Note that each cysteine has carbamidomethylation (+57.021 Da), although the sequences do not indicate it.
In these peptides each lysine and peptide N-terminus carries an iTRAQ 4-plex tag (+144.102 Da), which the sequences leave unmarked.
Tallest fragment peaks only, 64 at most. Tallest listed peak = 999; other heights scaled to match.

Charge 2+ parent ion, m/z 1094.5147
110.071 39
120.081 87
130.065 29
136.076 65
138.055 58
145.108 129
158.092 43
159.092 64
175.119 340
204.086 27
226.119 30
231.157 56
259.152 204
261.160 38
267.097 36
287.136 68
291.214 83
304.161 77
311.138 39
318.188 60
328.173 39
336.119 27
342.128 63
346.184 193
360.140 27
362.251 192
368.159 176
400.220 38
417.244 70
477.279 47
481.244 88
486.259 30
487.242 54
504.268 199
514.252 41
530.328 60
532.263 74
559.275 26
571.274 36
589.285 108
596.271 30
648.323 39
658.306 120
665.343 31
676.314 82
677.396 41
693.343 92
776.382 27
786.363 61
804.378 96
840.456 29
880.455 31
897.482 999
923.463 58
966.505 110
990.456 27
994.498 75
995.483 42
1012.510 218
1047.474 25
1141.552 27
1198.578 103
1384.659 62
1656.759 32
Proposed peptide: NSWGSQWGEN(deam)GYFLIER
Estimated probability: 99%
PTMs: deamidation on N10
Elemental formula: C97[13C]3H138N25[15N]O30
Theoretical neutral mass: 2187.0143 Da
Backbone bonds with an ion: 16 of 16
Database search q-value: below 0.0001
From protein: Pro-cathepsin H (Ctsh, P49935)
Peak annotations:
120.081	immonium F
136.076	immonium Y
145.108	intact tag
158.092	y1-NH3
159.092	immonium W
175.119	y1
231.157	a1
259.152	b1
261.160	internal-FL
287.136	y2-NH3
304.161	y2
311.138	internal-YF
318.188	a2
328.173	b2-H2O
336.119	internal-N(deam)GY
346.184	b2
368.159	internal-GYF
400.220	y3-NH3
417.244	y3
481.244	internal-GYFL
504.268	a3
514.252	b3-H2O
530.328	y4
532.263	b3
571.274	y9++
589.285	b4
648.323	a5
658.306	b5-H2O
676.314	b5
677.396	y5
776.382	a6
786.363	b6-H2O
804.378	b6
840.456	y6
880.455	y7-NH3
897.482	y7
990.456	b7
994.498	y8-H2O
995.483	y8-NH3
1012.510	y8
1047.474	b8
1141.552	y9
1198.578	y10
1384.659	y11
1656.759	y14

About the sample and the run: The origin of the sample is Mus musculus. The sample: material: sperm; itraq mix: Cmtm4 knockout and wild type. Protein digestion was performed with trypsin. Acquisition instrument: Q Exactive.